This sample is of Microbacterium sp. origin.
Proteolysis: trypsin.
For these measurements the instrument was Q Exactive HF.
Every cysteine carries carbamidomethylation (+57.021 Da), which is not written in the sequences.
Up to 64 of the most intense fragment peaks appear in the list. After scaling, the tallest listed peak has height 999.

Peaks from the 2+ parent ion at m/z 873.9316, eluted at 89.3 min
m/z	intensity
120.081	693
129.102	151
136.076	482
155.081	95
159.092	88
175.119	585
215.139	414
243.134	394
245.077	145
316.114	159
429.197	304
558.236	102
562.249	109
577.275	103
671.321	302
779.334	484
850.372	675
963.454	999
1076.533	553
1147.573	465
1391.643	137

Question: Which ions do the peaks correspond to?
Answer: 175.12 (y1+) | 215.14 (a2+) | 243.13 (b2+) | 245.08 (DE internal) | 316.11 (DEA internal) | 429.20 (IDEA internal) | 577.28 (y5+) | 671.32 (b6+) | 779.33 (y7+) | 850.37 (y8+) | 963.45 (y9+) | 1076.53 (y10+) | 1147.57 (y11+) | 1391.64 (y13+)

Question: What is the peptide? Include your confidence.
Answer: EIIDEAIIASDEMAAR
Estimated probability: 0.99